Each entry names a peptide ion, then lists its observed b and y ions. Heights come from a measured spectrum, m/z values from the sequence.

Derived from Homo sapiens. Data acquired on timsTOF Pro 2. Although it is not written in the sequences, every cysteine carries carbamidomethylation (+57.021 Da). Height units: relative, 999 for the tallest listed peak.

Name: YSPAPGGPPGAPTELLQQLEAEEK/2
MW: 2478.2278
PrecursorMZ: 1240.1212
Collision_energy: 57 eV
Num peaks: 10
419.19 635 b4
573.27 999 b6
630.29 915 b7
718.36 794 y6
824.39 504 b9
846.42 663 y7
881.42 187 b10
952.45 635 b11
974.48 551 y8
1527.79 607 y13

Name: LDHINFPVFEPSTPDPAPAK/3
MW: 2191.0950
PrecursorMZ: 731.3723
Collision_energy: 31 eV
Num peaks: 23
348.19 897 y7++
366.18 772 b3
419.22 619 b7++
468.75 829 b8++
479.26 738 b4
483.29 471 y5
490.76 539 y10++
593.30 500 b5
598.32 641 y6
606.81 426 b10++
655.33 568 b11++
678.35 874 y13++
695.37 624 y7
740.37 551 b6
796.42 278 y8
855.41 885 b15++
883.45 153 y9
936.49 999 b8
980.50 545 y10
982.50 295 y18++
1083.56 488 b9
1212.60 397 b10
1256.62 238 y12

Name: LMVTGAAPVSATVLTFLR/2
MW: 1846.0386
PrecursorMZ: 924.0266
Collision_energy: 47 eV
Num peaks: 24
245.13 227 b2
288.20 398 y2
344.20 480 b3
435.27 339 y3
445.25 191 b4
502.27 187 b5
536.32 125 y4
573.31 848 b6
644.34 556 b7
649.40 404 y5
748.47 276 y6
840.46 417 b9
849.52 194 y7
920.56 184 y8
927.50 207 b10
1007.59 568 y9
1106.66 161 y10
1198.65 118 b13
1203.71 999 y11
1274.75 240 y12
1311.73 204 b14
1345.78 164 y13
1402.81 214 y14
1503.85 151 y15

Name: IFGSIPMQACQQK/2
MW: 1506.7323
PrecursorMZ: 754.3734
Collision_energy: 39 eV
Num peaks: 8
403.23 70 y3
405.21 666 b4
563.26 701 y4
634.30 999 y5
746.39 467 b7
762.36 278 y6
990.45 671 y8
1190.57 308 y10

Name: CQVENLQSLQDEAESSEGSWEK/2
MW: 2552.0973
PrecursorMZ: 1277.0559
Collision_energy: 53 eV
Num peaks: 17
388.16 479 b3
462.23 292 y3
517.21 569 b4
606.29 223 y5
631.25 378 b5
744.33 593 b6
822.36 195 y7
872.39 191 b7
909.39 337 y8
959.43 195 b8
1038.44 999 y9
1072.51 264 b9
1200.57 211 b10
1353.54 248 y12
1481.60 366 y13
1644.72 171 b14
1681.72 158 y15

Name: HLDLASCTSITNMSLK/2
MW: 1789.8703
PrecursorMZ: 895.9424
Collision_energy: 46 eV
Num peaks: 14
347.23 889 y3
366.18 999 b3
478.27 803 y4
479.26 271 b4
550.30 399 b5
637.33 421 b6
693.36 485 y6
797.36 797 b7
806.44 468 y7
898.41 606 b8
985.44 260 b9
1241.59 659 y11
1312.62 497 y12
1531.69 167 b14

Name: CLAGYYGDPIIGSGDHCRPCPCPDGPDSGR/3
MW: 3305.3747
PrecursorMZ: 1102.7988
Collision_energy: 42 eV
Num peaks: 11
565.24 577 b5
588.27 434 y6
728.31 648 b6
785.33 609 b7
800.35 939 y8
900.36 741 b8
996.94 637 b18++
1042.41 829 y19++
1204.02 999 y22++
1290.04 494 y24++
1481.62 478 y27++

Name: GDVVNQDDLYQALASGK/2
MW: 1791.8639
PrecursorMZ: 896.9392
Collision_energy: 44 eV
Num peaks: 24
272.12 942 b3
291.17 475 y3
362.20 453 y4
371.19 375 b4
475.29 386 y5
485.24 258 b5
546.32 999 y6
613.29 175 b6
674.38 628 y7
728.32 319 b7
837.45 936 y8
843.35 132 b8
950.53 165 y9
956.43 141 b9
1065.56 405 y10
1119.50 236 b10
1180.58 345 y11
1247.55 121 b11
1308.64 219 y12
1318.59 273 b12
1422.69 111 y13
1431.68 69 b13
1502.71 119 b14
1521.75 130 y14